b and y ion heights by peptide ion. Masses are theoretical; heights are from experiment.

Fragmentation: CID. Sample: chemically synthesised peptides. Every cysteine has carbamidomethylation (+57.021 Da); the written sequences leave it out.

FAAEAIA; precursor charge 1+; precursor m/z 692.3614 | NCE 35
403.219(20) <y4> / 419.193(30) <b4> / 474.256(50) <y5> / 490.230(180) <b5> / 603.314(999) <b6>

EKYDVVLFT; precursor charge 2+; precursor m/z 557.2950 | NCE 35
258.145(50) <b2> / 267.134(859) <y2> / 268.621(90) <b4++> / 380.218(470) <y3> / 421.208(30) <b3> / 424.232(60) <b7++> / 479.286(589) <y4> / 497.766(749) <b8++> /
536.235(70) <b4> / 578.355(40) <y5> / 635.304(440) <b5> / 693.382(20) <y6> / 734.372(689) <b6> / 847.456(999) <b7> / 856.445(120) <y7> / 994.524(460) <b8>

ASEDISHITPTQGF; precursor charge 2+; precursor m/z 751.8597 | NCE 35
351.166(30) <y3> / 452.214(10) <y4> / 516.230(10) <b5> / 549.267(759) <y5> / 550.790(190) <y10++> / 576.780(10) <b11++> / 640.810(190) <b12++> / 650.314(70) <y6> /
669.320(160) <b13++> / 740.321(10) <b7> / 853.405(80) <b8> / 900.457(10) <y8> / 954.453(999) <b9> / 987.489(40) <y9> / 1152.553(50) <b11> / 1280.612(20) <b12>

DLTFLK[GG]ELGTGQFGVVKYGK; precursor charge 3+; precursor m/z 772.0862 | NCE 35
229.118(41) <b2> / 330.166(110) <b3> / 367.198(110) <y3> / 375.729(27) <y7++> / 416.732(14) <b6++> / 449.263(68) <y8++> / 477.234(55) <b4> / 495.293(96) <y4> /
513.293(27) <y9++> / 541.803(82) <y10++> / 566.306(27) <b9++> / 590.318(110) <b5> / 592.327(219) <y11++> / 594.361(151) <y5> / 620.838(452) <y12++> / 645.340(14) <b11++> /
677.380(205) <y13++> / 693.429(82) <y6> / 709.370(41) <b12++> / 741.901(616) <y14++> / 750.451(356) <y7> / 811.415(27) <b14++> / 832.456(110) <b6> / 860.949(41) <b15++> /
862.970(752) <y15++> / 897.519(164) <y8> / 910.483(110) <b16++> / 919.512(999) <y16++> / 961.499(82) <b7> / 993.046(671) <y17++> / 1025.578(41) <y9> / 1043.570(452) <y18++> /
1056.062(27) <b18++> / 1074.583(110) <b8> / 1082.599(41) <y10> / 1084.573(41) <b19++> / 1100.112(14) <y19++> / 1131.604(55) <b9> / 1183.647(14) <y11> / 1232.652(14) <b10> /
1240.668(27) <y12> / 1417.732(14) <b12>

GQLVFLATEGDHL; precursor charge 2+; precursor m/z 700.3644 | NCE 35
269.161(30) <y2> / 299.171(250) <b3> / 371.672(20) <y7++> / 384.188(50) <y3> / 398.240(250) <b4> / 441.209(290) <y4> / 501.748(20) <y9++> / 545.308(190) <b5> /
551.282(20) <y10++> / 570.252(250) <y5> / 607.824(80) <y11++> / 634.817(240) <b12++> / 658.392(410) <b6> / 671.299(699) <y6> / 729.429(290) <b7> / 742.337(719) <y7> /
830.477(170) <b8> / 855.421(450) <y8> / 959.520(210) <b9> / 1002.489(999) <y9> / 1016.541(50) <b10> / 1101.557(380) <y10> / 1131.568(40) <b11> / 1214.642(150) <y11>

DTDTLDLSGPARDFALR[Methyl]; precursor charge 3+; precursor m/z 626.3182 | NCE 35
189.135(20) <y1> / 217.082(70) <b2> / 332.109(20) <b3> / 373.256(10) <y3> / 396.230(20) <y6++> / 433.157(100) <b4> / 480.275(110) <y8++> / 508.785(519) <y9++> /
520.324(20) <y4> / 546.241(100) <b5> / 552.301(360) <y10++> / 608.844(250) <y11++> / 635.351(20) <y5> / 661.268(40) <b6> / 666.357(919) <y12++> / 679.315(10) <b13++> /
722.899(529) <y13++> / 752.849(10) <b14++> / 773.423(190) <y14++> / 774.352(230) <b7> / 830.936(999) <y15++> / 861.384(110) <b8> / 862.489(30) <y7> / 918.405(20) <b9>

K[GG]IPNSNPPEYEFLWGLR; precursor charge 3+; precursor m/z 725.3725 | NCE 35
288.203(20) <y2> / 345.224(110) <y3> / 356.229(110) <b2> / 384.704(10) <b6++> / 396.232(10) <y6++> / 433.230(10) <b7++> / 531.304(210) <y4> / 542.285(20) <y8++> /
546.278(20) <b9++> / 627.809(30) <b10++> / 644.388(70) <y5> / 654.357(50) <b5> / 655.332(30) <y10++> / 692.331(50) <b11++> / 703.859(999) <y11++> / 760.880(10) <y12++> /
765.865(40) <b12++> / 768.400(260) <b6> / 791.456(90) <y6> / 804.396(20) <y13++> / 822.407(80) <b13++> / 909.944(170) <y15++> / 915.446(150) <b14++> / 920.499(50) <y7> /
943.957(30) <b15++> / 1000.499(70) <b16++> / 1083.562(30) <y8> / 1091.548(10) <b9> / 1309.658(30) <y10>

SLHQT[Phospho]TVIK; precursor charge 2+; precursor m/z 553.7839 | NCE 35
201.123(20) <b2> / 260.197(70) <y2> / 321.167(20) <y5++> / 338.182(120) <b3> / 359.265(20) <y3> / 424.189(10) <b7++> / 453.726(999) <y7++> / 460.313(210) <y4> /
466.241(50) <b4> / 510.268(30) <y8++> / 641.327(30) <y5> / 647.255(20) <b5> / 769.386(60) <y6> / 847.371(60) <b7> / 906.444(50) <y7> / 960.455(110) <b8>

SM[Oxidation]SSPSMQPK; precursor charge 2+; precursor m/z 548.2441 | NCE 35
235.075(320) <b2> / 244.166(260) <y2> / 322.107(110) <b3> / 344.178(50) <y6++> / 372.224(90) <y3> / 409.139(210) <b4> / 431.210(40) <y8++> / 503.265(30) <y4> /
504.728(90) <y9++> / 506.192(40) <b5> / 590.297(20) <y5> / 593.224(20) <b6> / 687.349(999) <y6> / 724.264(50) <b7> / 774.381(330) <y7> / 852.323(200) <b8> /
861.413(949) <y8> / 949.375(40) <b9>

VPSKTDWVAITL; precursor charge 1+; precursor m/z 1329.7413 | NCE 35
628.330(40) <b6> / 814.409(170) <b7> / 913.478(270) <b8> / 984.515(190) <b9> / 1046.588(20) <y9> / 1097.599(999) <b10> / 1133.620(40) <y10> / 1198.647(430) <b11>

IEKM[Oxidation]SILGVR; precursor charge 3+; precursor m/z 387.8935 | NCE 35
175.119(20) <y1> / 222.650(140) <y4++> / 243.134(80) <b2> / 274.187(40) <y2> / 279.192(20) <y5++> / 303.152(40) <b5++> / 331.209(569) <y3> / 359.694(420) <b6++> /
371.229(40) <b3> / 416.236(190) <b7++> / 444.293(999) <y4> / 460.273(370) <y8++> / 518.264(20) <b4> / 524.795(340) <y9++> / 605.296(50) <b5> / 644.409(20) <y6> /
718.380(120) <b6>

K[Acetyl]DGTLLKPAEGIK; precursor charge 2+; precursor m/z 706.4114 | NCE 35
286.140(60) <b2> / 317.218(110) <y3> / 343.161(40) <b3> / 399.740(10) <b7++> / 428.269(20) <y8++> / 444.209(50) <b4> / 446.261(30) <y4> / 484.811(20) <y9++> /
517.298(30) <y5> / 535.334(10) <y10++> / 557.293(50) <b5> / 563.845(999) <y11++> / 576.817(10) <b11++> / 614.351(669) <y6> / 621.359(80) <y12++> / 670.377(110) <b6> /
742.446(360) <y7> / 798.472(70) <b7> / 855.530(320) <y8> / 966.562(20) <b9> / 968.614(180) <y9> / 1069.662(40) <y10> / 1095.604(120) <b10> / 1126.683(100) <y11> /
1152.626(40) <b11> / 1241.710(20) <y12> / 1265.710(100) <b12>

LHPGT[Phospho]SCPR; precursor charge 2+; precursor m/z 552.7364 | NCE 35
251.150(639) <b2> / 272.172(40) <y2> / 379.139(20) <y6++> / 405.224(20) <b4> / 427.665(80) <y7++> / 432.202(30) <y3> / 496.194(40) <y8++> / 519.234(100) <y4> /
673.271(10) <b6> / 757.270(110) <y6> / 833.301(20) <b7> / 854.323(999) <y7>

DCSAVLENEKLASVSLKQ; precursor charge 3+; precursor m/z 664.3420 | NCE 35
275.171(30) <y2> / 276.065(80) <b2> / 363.097(20) <b3> / 388.255(30) <y3> / 423.258(10) <y8++> / 434.134(30) <b4> / 475.287(80) <y4> / 487.306(10) <y9++> /
533.202(90) <b5> / 551.827(20) <y10++> / 573.758(10) <b10++> / 574.356(60) <y5> / 608.848(40) <y11++> / 630.300(90) <b11++> / 646.286(270) <b6> / 673.370(120) <y12++> /
709.335(60) <b13++> / 729.912(210) <y13++> / 732.425(90) <y7> / 758.869(50) <b14++> / 775.329(70) <b7> / 779.446(200) <y14++> / 802.385(50) <b15++> / 814.965(150) <y15++> /
845.509(50) <y8> / 858.927(999) <b16++> / 889.372(30) <b8> / 922.975(310) <b17++> / 938.496(20) <y17++> / 1018.415(20) <b9> / 1146.510(20) <b10>